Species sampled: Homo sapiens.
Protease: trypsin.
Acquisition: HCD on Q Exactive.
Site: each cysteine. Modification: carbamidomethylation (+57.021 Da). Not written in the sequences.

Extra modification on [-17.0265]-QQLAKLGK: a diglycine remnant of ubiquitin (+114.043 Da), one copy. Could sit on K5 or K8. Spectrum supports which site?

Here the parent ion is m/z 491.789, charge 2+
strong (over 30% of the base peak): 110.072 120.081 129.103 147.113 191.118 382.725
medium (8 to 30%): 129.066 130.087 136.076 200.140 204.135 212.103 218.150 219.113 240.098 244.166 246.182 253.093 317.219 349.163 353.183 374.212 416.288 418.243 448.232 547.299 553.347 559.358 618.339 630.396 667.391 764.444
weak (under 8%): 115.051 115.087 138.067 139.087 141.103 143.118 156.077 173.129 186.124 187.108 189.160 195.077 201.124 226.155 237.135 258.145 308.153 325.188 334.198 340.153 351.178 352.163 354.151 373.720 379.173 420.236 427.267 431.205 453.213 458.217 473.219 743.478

[-17.0265]-QQLAK[+114.0429]LGK, with K5 as the site. It is K5, and not K8, that fits y_1 at 147.113, y_2 at 204.135 and y_3 at 317.219.

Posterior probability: 0.99
Assigned peaks:
mz,ion
147.11,y_1
204.14,y_2
317.22,y_3
559.36,y_4
630.40,y_5
743.48,y_6
240.10,b_2
353.18,b_3
129.10,y_1-H2O
130.09,y_1-NH3
186.12,y_2-H2O
187.11,y_2-NH3
212.10,a_2
325.19,a_3